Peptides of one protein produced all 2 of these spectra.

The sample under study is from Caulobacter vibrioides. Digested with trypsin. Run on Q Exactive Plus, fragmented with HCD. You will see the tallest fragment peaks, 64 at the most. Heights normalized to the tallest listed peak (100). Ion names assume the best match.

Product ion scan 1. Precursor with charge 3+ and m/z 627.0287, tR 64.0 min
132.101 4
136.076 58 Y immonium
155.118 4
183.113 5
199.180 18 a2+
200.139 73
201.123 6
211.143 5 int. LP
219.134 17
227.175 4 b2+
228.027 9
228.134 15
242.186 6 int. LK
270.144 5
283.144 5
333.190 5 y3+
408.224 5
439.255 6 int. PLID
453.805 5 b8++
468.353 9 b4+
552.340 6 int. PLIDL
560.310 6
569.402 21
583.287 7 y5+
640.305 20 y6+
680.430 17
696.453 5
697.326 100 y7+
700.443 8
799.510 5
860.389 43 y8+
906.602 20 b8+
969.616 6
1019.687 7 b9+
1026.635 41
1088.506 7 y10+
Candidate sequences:
1. LLKLPLIDLYGGSYGTR	near certain, 99%
Probably mixed in: NIGGLVMPVILK (2+), giving 228.134 = b2+, 569.402 = y5+, 700.443 = y6+, 799.510 = y7+, 969.616 = y9+, 1026.635 = y10+

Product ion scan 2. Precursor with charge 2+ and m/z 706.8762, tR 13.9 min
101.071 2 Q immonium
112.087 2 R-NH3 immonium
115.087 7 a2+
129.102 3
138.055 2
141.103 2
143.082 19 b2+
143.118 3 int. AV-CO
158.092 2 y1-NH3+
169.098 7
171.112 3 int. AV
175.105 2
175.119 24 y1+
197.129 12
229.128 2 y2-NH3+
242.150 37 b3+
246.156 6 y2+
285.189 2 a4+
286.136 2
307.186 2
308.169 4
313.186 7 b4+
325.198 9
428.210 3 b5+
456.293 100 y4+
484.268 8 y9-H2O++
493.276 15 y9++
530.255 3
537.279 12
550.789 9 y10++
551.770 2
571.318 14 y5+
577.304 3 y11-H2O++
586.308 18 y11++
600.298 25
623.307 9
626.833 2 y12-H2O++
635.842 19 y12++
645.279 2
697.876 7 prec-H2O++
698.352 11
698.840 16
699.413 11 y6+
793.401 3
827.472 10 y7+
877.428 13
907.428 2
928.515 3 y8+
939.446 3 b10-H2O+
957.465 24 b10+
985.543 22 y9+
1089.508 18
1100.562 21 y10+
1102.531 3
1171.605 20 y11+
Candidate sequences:
1. AAVADGTQKDPIAR	near certain, 99%
Probably mixed in: APRPDANANFGQR (2+), giving 169.098 = b2+, 325.198 = b3+, 537.279 = b5+, 877.428 = y8+, 1089.508 = y10+

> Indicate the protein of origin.
Proline iminopeptidase (CCNA_00357, A0A0H3C4C7).

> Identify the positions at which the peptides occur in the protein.
LLKLPLIDLYGGSYGTR (186-202), AAVADGTQKDPIAR (350-363).

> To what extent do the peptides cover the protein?
31 of the 475 residues, or 7%.